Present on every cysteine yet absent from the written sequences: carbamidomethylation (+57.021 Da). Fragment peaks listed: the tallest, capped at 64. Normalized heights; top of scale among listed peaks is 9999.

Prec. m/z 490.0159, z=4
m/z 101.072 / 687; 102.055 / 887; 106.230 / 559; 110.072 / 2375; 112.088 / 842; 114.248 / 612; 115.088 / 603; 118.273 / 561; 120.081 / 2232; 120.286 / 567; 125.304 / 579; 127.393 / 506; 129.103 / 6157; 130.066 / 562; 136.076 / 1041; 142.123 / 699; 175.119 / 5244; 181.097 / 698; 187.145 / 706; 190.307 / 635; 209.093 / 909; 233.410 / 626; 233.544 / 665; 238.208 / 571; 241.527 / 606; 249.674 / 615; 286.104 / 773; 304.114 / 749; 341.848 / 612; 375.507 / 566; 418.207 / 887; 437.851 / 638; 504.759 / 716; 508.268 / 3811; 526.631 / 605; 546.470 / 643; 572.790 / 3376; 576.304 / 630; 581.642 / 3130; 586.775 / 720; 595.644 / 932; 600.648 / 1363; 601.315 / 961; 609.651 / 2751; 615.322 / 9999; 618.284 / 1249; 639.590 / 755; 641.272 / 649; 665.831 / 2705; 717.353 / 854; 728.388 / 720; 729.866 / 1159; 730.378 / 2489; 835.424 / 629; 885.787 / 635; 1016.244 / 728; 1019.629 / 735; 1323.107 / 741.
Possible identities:
  ITQRKWEAARVAEQDR, 0.99
Modified residues: none
Theoretical neutral mass: 1956.0290 Da
Error: +2.8 ppm
Precursor neutral mass: 1956.034 Da
Residues whose order the peaks leave open: Q3-K5, A8-R10, A12-E13, Q14-D15
Peak assignments:
175.119 → y1
418.207 → y3
618.284 → y5
717.353 → y6
508.268 → y9^2
572.790 → y10^2
665.831 → y11^2
581.642 → y14^3
615.322 → y15^3
187.145 → a2
101.072 → imm. Q
102.055 → imm. E
112.088 → imm. R-NH3

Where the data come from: This sample is of Homo sapiens origin. The study asks why the celiac disease associated HLA-DQ variants DQ2.5, DQ2.2 and DQ7.5 carry different disease risks by comparing the self-peptides they present. HLA-DQ molecules were affinity purified from nine EBV-transformed B-lymphoblastoid cell lines, three per DQ type, and the bound peptides were eluted. Each cell line had two biological experiments, each run in triplicate by LC-MS/MS, for label-free relative quantification and binding motif analysis. Experimental condition: strain: EBV-transformed B-lymphoblastoid cell line; material: cells; medium: RPMI with 10% fetal calf serum; extract: HLA-DQ bound peptides, anti-DQ affinity purification and acid elution; method: nano-LC C18, Q Exactive data-dependent acquisition, positive mode. Fragmentation type: HCD.